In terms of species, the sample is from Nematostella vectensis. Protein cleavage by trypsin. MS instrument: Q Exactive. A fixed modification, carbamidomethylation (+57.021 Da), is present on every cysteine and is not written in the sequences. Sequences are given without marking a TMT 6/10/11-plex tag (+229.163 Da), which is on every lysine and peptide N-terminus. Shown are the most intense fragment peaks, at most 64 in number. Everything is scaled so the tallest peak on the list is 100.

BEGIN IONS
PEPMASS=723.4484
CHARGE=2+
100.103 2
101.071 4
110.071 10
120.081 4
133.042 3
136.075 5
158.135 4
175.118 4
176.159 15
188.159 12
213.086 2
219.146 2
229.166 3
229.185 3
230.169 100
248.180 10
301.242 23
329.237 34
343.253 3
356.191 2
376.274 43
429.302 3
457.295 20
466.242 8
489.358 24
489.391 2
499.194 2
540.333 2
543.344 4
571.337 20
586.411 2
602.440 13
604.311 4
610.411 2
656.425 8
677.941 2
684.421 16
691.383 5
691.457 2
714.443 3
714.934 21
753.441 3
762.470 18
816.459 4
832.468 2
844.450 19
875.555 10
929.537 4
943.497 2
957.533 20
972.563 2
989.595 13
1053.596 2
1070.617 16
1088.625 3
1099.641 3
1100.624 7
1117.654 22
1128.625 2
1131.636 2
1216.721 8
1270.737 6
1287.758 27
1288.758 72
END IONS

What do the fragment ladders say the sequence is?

Charge 2+ and m/z 723.4484 put the neutral mass of the precursor at 1444.882 Da.

y series, read from the C-terminus, beginning at water plus a proton (19.018):
y1 376.274: +357.256 = K(+229.16)
y2 489.358: +113.084 = L/I
y3 602.440: +113.082 = L/I
y4 762.470: +160.030 = C(+57.02)
y5 875.555: +113.085 = L/I
y6 989.595: +114.040 = N
y7 1117.654: +128.059 = Q
Remainder from the last y ion to MH+: 328.24 = V with the terminal +229.16

b series, read from the N-terminus, beginning at a proton (1.007):
b1 329.237: +328.230 = V with the terminal +229.16
b2 457.295: +128.058 = Q
b3 571.337: +114.042 = N
b4 684.421: +113.084 = L/I
b5 844.450: +160.029 = C(+57.02)
b6 957.533: +113.083 = L/I
b7 1070.617: +113.084 = L/I
Between the last b ion and the whole peptide (MH+ - H2O): 357.26 = K(+229.16)

The peptide VQNLCLLK is the match, with a theoretical mass of 1444.884 Da. The ladders do not distinguish L from I.

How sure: 0.99
Fragment ions: 230.17 = whole tag; 376.27 = y1; 329.24 = b1; 489.36 = y2; 301.24 = a1; 1117.65 = y7; 714.93 = precursor-NH3++; 457.30 = b2; 957.53 = b6; 571.34 = b3; 844.45 = b5; 762.47 = y4; 1070.62 = b7; 684.42 = b4; 602.44 = y3; 989.60 = y6; 875.56 = y5; 656.43 = a4; 1100.62 = y7-NH3; 929.54 = a6; 816.46 = a5; 543.34 = a3; 101.07 = imm. Q; 714.44 = precursor-H2O++; 133.04 = imm. C(cam); 429.30 = a2; 1053.60 = b7-NH3; 972.56 = y6-NH3; 356.19 = int. QNL